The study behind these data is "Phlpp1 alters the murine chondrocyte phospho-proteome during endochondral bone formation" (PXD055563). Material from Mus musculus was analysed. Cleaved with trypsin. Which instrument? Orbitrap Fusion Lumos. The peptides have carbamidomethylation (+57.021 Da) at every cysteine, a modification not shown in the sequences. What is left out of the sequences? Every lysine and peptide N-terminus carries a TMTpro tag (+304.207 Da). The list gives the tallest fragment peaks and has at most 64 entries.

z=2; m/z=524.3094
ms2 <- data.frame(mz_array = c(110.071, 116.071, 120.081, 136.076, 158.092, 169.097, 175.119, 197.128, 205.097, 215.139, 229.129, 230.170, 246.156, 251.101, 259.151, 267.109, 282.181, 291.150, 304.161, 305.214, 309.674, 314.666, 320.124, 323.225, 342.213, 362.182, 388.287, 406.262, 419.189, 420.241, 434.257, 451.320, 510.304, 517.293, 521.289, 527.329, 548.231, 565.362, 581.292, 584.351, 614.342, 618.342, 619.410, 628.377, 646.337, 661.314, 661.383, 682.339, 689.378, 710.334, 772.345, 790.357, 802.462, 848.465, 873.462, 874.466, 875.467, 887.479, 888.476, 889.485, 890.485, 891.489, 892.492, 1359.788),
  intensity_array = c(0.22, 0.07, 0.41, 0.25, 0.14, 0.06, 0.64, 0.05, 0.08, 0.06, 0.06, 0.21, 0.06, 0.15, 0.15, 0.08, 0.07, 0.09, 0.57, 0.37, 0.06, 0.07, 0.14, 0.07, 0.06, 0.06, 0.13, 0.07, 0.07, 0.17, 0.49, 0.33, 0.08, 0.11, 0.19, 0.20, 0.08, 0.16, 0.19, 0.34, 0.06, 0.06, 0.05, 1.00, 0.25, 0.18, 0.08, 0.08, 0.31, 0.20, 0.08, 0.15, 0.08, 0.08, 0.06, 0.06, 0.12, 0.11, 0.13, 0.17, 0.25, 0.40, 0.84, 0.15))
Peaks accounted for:
- 175.119: y1
- 246.156: y2
- 527.329: y5
- 628.377: y6
- 420.241: b1
- 521.289: b2
- 618.342: b3
- 689.378: b4
- 802.462: b5
- 158.092: y1-17
- 229.129: y2-17
- 342.213: y3-17
- 510.304: y5-17
- 661.383: a4
- 282.181: int(PAL)
- 305.214: tag ion
Sequence: DTPALAR (0.99)
Formula: C39[13C]7H79N11[15N]2O14; Calculated mass: 1046.6045 Da; Share of listed intensity explained: 30%; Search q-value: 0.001; From protein: E3 ubiquitin-protein ligase HUWE1 (Huwe1, Q7TMY8); Position in protein: 2127-2133; Protein's organism: Mus musculus; Stretches of unproven order: none